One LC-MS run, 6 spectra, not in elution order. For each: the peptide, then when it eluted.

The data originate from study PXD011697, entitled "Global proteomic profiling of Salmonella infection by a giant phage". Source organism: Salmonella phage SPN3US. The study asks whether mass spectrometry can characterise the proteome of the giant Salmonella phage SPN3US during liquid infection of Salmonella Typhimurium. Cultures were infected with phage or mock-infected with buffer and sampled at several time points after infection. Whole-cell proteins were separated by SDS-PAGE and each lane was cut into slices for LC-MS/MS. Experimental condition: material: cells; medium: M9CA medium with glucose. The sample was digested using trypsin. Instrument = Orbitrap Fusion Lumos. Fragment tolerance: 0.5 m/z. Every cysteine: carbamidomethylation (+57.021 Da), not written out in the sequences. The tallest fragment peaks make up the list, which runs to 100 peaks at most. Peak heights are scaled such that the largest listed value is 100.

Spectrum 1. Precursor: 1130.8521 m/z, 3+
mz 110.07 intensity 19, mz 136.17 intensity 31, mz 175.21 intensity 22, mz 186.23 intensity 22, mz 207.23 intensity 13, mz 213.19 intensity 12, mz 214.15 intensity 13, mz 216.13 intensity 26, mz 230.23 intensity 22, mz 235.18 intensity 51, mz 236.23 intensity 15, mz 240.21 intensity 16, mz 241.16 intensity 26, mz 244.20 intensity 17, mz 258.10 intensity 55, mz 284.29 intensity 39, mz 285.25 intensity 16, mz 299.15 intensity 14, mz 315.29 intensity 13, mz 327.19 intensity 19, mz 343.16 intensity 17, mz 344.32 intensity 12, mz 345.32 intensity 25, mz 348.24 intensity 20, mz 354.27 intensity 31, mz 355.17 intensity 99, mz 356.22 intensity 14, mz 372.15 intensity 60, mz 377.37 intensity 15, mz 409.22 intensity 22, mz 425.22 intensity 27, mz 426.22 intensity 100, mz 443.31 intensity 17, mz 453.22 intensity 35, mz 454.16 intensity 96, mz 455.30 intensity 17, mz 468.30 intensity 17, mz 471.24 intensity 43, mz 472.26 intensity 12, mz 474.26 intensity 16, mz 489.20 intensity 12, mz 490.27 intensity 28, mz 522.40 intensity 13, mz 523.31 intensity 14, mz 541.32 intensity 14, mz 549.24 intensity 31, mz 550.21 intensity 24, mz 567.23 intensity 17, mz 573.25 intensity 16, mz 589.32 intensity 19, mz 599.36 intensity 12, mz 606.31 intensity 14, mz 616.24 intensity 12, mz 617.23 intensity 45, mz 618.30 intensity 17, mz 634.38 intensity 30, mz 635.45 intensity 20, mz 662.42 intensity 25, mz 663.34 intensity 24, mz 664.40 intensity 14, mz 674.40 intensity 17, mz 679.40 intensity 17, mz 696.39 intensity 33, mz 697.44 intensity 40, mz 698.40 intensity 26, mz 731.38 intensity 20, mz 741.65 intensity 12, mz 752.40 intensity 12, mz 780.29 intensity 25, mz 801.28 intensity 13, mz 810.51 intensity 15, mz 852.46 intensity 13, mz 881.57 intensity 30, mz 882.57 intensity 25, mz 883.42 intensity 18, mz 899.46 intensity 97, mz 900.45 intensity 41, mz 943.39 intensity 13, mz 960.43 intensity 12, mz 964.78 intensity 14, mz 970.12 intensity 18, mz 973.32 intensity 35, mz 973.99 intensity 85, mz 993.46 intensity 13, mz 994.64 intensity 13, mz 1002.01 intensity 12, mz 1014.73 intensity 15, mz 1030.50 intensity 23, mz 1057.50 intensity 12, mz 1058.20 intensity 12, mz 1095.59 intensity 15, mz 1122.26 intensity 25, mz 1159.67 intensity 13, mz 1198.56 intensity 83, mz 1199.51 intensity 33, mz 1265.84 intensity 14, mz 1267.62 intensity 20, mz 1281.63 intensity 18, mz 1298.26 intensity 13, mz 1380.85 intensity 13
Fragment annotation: 175.21 (y1 +R); 345.32 (y3 +GI); 474.26 (y4 +E); 674.40 (y6 +AE); 731.38 (y7 +G); 899.46 (y9 +PA); 1030.50 (y10 +M); 1198.56 (y12 +PA); 549.24 (y15³⁺ +YHM[+15.9949]); 1002.01 (y18²⁺ +NEN); 1159.67 (y21²⁺ +TTL); 258.10 (b2 +QE); 372.15 (b3 +N); 471.24 (b4 +V); 634.38 (b5 +Y); 960.43 (b7 +YY); 327.19 (y3-H2O); 355.17 (b3-NH3); 453.22 (b4-H2O); 454.16 (b4-NH3); 616.24 (b5-H2O); 617.23 (b5-NH3); 780.29 (b6-NH3); 943.39 (b7-NH3); 606.31 (a5); 110.07 (immonium H); 136.17 (immonium Y); 356.22 (b3-NH3 13C); 455.30 (b4-NH3 13C); 472.26 (b4 13C); 618.30 (b5-NH3 13C); 900.45 (y9 13C); 1199.51 (y12 13C)
ID: QENVYYYITTLNENYHM[+15.9949]PAMPAGAEEGIR
Confidence: 0.98
RT (min): 88.4

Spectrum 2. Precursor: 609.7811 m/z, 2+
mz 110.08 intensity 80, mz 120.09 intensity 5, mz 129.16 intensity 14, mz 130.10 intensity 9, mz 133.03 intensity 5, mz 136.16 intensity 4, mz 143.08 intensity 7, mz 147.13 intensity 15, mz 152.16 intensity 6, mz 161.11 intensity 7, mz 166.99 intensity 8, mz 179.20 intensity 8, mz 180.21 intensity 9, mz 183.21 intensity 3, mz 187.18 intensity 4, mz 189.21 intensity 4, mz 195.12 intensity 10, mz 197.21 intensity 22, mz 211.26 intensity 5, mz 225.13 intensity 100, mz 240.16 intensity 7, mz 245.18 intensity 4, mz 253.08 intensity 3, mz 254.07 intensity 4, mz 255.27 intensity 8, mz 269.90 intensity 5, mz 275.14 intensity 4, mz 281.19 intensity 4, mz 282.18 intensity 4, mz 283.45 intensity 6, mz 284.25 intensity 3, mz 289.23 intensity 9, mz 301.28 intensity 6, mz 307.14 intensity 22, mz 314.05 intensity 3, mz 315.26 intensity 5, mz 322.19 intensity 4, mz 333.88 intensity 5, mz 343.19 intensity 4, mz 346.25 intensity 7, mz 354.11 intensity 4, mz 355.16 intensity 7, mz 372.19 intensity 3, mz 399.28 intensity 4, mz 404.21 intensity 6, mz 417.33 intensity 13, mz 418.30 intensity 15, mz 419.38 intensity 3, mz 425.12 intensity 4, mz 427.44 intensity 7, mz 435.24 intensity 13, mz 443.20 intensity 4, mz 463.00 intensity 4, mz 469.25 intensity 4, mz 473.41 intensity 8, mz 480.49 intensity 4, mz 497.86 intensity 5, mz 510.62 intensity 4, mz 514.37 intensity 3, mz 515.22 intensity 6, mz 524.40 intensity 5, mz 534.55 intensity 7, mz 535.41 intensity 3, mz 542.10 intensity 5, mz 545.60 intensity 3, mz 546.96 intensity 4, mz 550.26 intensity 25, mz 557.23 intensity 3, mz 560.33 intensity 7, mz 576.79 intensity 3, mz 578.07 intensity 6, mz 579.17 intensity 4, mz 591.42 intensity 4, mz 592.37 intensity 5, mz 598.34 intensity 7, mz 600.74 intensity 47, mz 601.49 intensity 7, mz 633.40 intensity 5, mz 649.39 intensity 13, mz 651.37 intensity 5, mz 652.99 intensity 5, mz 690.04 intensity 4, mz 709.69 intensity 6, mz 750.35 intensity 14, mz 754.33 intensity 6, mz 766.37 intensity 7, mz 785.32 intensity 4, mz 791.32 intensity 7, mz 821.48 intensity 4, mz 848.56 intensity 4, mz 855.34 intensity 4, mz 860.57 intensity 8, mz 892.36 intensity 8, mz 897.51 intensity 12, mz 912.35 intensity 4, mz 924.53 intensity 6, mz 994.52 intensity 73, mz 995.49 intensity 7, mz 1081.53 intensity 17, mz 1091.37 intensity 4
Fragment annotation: 147.13 (y1 +K); 307.14 (y2 +C); 435.24 (y3 +Q); 550.26 (y4 +D); 649.39 (y5 +V); 750.35 (y6 +T); 897.51 (y7 +F); 994.52 (y8 +P); 1081.53 (y9 +S); 225.13 (b2 +HS); 322.19 (b3 +P); 469.25 (b4 +F); 912.35 (b8); 129.16 (y1-H2O); 289.23 (y2-H2O); 418.30 (y3-NH3); 651.37 (b6-H2O); 766.37 (b7-H2O); 197.21 (a2); 600.74 (parent-H2O²⁺); 120.09 (immonium F); 419.38 (y3-NH3 13C); 995.49 (y8 13C)
ID: HSPFTVDQCK
Confidence: 0.99
RT (min): 37.4

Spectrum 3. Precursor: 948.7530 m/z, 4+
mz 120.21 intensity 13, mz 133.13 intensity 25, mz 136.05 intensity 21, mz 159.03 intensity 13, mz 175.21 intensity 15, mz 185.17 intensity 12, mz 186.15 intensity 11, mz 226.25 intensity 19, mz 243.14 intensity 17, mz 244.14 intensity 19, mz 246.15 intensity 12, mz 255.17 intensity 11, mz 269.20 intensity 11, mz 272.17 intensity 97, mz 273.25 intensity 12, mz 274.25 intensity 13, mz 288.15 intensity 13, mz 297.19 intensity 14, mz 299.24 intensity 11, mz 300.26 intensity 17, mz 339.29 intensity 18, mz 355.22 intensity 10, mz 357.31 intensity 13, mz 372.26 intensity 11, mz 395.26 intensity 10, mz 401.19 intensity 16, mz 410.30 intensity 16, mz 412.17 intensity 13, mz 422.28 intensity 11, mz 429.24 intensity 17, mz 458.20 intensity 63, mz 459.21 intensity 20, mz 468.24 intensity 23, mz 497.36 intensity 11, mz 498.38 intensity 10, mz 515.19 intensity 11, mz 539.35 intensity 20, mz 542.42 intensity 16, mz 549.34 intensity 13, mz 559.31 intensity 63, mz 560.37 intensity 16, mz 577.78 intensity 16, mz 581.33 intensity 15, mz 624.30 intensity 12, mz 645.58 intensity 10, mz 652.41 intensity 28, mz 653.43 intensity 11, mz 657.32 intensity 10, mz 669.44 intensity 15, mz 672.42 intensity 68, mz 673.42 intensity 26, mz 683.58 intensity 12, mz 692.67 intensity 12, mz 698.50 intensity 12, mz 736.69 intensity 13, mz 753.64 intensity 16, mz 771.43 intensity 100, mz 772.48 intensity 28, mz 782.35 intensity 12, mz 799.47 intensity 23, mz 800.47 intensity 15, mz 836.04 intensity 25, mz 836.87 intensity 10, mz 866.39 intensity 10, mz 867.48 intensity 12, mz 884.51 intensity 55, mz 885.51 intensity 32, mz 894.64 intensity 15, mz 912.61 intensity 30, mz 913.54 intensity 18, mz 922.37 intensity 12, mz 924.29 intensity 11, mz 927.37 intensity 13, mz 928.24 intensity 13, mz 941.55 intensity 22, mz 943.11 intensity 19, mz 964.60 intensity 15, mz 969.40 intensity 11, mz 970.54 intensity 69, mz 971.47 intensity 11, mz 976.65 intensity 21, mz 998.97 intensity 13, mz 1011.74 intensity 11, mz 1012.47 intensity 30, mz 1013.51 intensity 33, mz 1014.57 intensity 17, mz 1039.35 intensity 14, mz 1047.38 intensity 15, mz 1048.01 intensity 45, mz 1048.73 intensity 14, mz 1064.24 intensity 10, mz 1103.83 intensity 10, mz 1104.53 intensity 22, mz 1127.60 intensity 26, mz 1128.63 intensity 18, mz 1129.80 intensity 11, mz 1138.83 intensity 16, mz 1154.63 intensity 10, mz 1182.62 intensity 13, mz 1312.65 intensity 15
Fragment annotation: 175.21 (y1 +R); 272.17 (y2 +P); 401.19 (y3 +E); 458.20 (y4 +G); 559.31 (y5 +T); 672.42 (y6 +L); 771.43 (y7 +V); 884.51 (y8 +I); 1013.51 (y9 +E); 1127.60 (y10 +N); 297.19 (b4); 410.30 (b5 +L); 539.35 (b6 +E); 652.41 (b7 +L); 799.47 (b8 +F); 912.61 (b9 +L); 1154.63 (b12 +GNA); 836.04 (b17²⁺); 976.65 (b20²⁺ +PLA); 1012.47 (b21²⁺ +A); 255.17 (y2-NH3); 867.48 (y8-NH3); 269.20 (a4); 1048.01 (b22²⁺ or y30³⁺); 1312.65 (y12 or b14); 120.21 (immonium F); 459.21 (y4 13C); 560.37 (y5 13C); 653.43 (b7 13C); 673.42 (y6 13C); 772.48 (y7 13C); 885.51 (y8 13C); 913.54 (b9 13C); 1014.57 (y9 13C); 1128.63 (y10 13C)
ID: APGALELFLGNAGTAMRPLAAALCLGQNEIVLTGEPR
Confidence: 0.99
RT (min): 129.3

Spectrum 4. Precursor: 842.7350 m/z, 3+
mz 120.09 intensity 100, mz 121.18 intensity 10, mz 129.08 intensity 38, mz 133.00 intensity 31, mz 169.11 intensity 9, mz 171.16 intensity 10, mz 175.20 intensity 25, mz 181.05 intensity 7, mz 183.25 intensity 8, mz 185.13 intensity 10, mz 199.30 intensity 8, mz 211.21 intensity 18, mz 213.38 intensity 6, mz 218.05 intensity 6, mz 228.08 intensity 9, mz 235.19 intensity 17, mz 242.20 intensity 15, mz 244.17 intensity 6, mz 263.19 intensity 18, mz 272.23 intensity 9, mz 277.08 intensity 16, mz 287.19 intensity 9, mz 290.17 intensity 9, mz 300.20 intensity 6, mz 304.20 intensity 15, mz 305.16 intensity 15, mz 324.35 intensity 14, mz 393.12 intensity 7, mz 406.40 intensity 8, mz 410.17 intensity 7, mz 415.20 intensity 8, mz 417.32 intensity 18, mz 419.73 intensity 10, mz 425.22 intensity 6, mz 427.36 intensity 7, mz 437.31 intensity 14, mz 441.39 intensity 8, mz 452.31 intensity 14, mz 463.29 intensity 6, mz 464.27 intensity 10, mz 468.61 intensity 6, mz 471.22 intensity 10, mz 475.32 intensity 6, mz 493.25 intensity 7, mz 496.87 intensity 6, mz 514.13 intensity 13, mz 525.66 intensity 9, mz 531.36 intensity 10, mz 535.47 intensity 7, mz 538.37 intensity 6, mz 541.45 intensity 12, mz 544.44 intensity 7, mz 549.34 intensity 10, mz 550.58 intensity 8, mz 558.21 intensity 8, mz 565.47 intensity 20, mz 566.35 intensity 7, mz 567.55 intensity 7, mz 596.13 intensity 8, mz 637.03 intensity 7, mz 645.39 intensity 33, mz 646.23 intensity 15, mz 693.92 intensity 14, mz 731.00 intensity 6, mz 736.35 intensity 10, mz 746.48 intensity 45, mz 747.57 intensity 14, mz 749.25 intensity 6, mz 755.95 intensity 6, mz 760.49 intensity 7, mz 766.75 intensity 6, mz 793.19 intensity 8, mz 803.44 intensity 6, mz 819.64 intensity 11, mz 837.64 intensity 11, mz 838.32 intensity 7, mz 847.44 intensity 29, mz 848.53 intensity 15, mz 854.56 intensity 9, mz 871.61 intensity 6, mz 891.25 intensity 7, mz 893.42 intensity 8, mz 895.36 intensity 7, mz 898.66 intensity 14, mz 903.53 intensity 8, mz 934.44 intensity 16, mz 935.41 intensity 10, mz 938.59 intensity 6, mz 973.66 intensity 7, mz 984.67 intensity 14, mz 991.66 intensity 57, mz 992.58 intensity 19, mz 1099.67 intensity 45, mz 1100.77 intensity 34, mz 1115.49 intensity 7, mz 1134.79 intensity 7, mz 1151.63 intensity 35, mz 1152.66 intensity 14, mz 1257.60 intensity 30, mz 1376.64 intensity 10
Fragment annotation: 175.20 (y1 +R); 304.20 (y2 +E); 417.32 (y3 +L); 531.36 (y4 +N); 645.39 (y5 +N); 746.48 (y6 +T); 847.44 (y7 +T); 934.44 (y8 +S); 991.66 (y9 +G); 1151.63 (y10 +C); 211.21 (b2 +IP); 324.35 (b3 +L); 437.31 (b4 +L); 565.47 (b5 +Q); 837.64 (b8 +NGT); 984.67 (b9 +F); 1099.67 (b10 +D); 287.19 (y2-NH3); 183.25 (a2); 120.09 (immonium F); 566.35 (b5 13C); 646.23 (y5 13C); 747.57 (y6 13C); 848.53 (y7 13C); 935.41 (y8 13C); 992.58 (y9 13C); 1100.77 (b10 13C); 1152.66 (y10 13C)
ID: IPLLQNGTFDFECGSTTNNLER
Confidence: 0.99
RT (min): 82.7

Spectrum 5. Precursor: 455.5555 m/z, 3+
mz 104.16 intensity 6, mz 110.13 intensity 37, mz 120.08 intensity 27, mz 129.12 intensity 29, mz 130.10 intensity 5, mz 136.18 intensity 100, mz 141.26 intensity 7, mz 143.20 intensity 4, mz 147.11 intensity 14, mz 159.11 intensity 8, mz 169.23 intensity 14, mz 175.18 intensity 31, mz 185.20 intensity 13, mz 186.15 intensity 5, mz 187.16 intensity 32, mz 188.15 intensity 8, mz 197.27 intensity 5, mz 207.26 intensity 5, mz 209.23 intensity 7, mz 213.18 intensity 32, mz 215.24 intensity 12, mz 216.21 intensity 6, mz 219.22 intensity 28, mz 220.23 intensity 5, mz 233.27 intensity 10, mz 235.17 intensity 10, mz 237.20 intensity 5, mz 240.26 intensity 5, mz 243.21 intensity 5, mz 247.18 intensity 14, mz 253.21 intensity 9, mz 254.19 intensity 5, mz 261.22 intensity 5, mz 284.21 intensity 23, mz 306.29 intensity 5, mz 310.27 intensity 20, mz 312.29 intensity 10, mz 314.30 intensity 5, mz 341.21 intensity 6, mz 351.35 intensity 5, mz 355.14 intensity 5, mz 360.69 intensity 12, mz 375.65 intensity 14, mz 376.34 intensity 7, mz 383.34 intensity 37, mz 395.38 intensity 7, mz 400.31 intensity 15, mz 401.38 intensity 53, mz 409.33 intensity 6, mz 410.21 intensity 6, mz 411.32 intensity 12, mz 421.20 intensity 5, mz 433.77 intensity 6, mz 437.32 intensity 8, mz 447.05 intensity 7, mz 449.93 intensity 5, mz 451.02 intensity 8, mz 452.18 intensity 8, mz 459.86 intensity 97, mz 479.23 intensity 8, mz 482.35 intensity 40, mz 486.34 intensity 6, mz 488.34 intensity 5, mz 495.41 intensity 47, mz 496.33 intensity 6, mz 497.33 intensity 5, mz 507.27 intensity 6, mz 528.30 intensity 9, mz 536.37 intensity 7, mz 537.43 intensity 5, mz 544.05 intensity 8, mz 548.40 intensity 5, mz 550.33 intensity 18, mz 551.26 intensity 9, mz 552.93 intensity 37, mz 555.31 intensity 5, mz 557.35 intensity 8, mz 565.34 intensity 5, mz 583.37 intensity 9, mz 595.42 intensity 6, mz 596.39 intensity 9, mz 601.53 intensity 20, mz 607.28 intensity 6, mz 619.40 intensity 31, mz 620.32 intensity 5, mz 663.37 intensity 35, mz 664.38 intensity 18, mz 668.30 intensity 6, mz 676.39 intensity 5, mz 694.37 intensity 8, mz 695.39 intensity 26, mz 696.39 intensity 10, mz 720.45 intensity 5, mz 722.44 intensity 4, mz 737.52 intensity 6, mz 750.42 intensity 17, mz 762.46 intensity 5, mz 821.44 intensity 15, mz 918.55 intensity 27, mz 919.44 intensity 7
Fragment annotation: 175.18 (y1 +R); 312.29 (y2 +H); 383.34 (y3 +A); 482.35 (y4 +V); 619.40 (y5 +H); 310.27 (y5²⁺); 750.42 (y6 +M); 375.65 (y6²⁺); 821.44 (y7 +A); 411.32 (y7²⁺); 918.55 (y8 +P); 459.86 (y8²⁺); 495.41 (y9²⁺ +A); 552.93 (y10²⁺ +D); 601.53 (y11²⁺ +P); 401.38 (y11³⁺); 261.22 (b2 +YP); 243.21 (b2-H2O); 233.27 (a2); 104.16 (immonium M); 110.13 (immonium H); 136.18 (immonium Y); 620.32 (y5 13C); 919.44 (y8 13C)
ID: YPDAPAMHVAHR
Confidence: 0.99
RT (min): 38.9

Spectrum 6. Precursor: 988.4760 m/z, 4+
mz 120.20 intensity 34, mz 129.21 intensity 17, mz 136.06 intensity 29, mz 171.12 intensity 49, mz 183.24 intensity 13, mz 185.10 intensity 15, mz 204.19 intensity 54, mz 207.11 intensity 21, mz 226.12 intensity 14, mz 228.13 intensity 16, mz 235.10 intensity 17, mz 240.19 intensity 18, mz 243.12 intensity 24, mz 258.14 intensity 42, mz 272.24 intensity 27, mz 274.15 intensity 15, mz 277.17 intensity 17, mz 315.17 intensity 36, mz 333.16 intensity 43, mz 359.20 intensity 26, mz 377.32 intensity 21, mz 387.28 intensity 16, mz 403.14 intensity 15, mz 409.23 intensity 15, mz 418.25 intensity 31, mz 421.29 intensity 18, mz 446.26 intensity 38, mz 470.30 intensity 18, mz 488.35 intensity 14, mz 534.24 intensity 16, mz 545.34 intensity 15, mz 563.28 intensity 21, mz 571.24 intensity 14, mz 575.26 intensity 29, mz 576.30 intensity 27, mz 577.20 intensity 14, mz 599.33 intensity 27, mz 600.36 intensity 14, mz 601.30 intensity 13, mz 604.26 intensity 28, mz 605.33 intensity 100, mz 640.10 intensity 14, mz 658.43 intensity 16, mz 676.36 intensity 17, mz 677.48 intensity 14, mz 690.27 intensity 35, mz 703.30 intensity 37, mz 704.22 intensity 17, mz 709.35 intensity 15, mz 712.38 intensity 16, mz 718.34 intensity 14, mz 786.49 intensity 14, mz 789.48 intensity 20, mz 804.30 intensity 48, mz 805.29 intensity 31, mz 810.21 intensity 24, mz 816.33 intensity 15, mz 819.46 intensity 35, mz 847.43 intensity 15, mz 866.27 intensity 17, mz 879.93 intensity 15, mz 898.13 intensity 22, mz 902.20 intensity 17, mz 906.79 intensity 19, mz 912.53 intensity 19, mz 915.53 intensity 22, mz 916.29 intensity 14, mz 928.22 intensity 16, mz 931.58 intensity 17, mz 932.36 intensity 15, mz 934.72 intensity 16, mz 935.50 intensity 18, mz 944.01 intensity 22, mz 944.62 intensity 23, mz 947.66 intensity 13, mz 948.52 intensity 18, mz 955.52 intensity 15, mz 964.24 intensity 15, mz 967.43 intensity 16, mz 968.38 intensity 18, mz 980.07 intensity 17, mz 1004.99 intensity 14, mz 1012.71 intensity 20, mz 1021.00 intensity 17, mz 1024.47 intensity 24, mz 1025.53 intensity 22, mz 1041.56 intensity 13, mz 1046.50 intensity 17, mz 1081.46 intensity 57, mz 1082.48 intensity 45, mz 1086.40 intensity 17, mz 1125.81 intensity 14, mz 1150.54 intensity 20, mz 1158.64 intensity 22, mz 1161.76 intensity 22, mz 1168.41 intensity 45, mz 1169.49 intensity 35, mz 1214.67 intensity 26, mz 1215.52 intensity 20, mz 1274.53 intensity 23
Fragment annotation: 204.19 (y2 +GK); 333.16 (y3 +E); 446.26 (y4 +I); 575.26 (y5 +E); 690.27 (y6 +D); 804.30 (y7 +N); 967.43 (y8 +Y); 1024.47 (y9 +G); 1081.46 (y10 +G); 1168.41 (y11 +S); 171.12 (b2 +IG); 258.14 (b3 +S); 534.24 (b5 +FE); 605.33 (b6 +A); 676.36 (b7 +A); 789.48 (b8 +L); 915.53 (b17²⁺); 964.24 (b18²⁺ +P); 1021.00 (b19²⁺ +L); 315.17 (y3-H2O); 1150.54 (b21²⁺ or y11-H2O); 120.20 (immonium F); 136.06 (immonium Y); 805.29 (y7 13C); 1082.48 (y10 13C); 1169.49 (y11 13C)
ID: IGSFEAALLAYVDRDHAPLMQEINQSGGYNDEIEGK
Confidence: 0.99
RT (min): 102.9